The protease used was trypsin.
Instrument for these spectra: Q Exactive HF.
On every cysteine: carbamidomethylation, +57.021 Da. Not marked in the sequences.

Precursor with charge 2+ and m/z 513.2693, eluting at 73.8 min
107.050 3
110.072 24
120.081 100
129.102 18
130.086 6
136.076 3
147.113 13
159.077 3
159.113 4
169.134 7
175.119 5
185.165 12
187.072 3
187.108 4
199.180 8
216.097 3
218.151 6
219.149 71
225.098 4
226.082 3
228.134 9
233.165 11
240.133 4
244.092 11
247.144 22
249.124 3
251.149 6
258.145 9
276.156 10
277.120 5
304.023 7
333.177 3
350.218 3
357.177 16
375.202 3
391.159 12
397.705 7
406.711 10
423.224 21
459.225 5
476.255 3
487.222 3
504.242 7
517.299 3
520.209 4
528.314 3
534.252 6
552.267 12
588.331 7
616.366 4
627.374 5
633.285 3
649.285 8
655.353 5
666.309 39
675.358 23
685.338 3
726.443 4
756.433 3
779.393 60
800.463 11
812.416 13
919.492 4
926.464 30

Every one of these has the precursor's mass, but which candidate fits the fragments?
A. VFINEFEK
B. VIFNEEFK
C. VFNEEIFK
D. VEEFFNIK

Option A. Matching b and y ions: 8 for A, 5 for B, 5 for C and 2 for D.

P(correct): 99%
Interpreted peaks:
  147.113 y1
  276.156 y2
  423.224 y3
  552.267 y4
  666.309 y5
  779.393 y6
  926.464 y7
  247.144 b2
  129.102 y1-H2O
  130.086 y1-NH3
  258.145 y2-H2O
  534.252 y4-H2O
  649.285 y5-NH3
  219.149 a2
  216.097 int NE-CO
  226.082 int NE-H2O
  228.134 int IN
  244.092 int NE
  249.124 int EF-CO
  277.120 int EF
  357.177 int INE
  375.202 int FIN
  391.159 int NEF
  504.242 int FINE
  120.081 Imm-F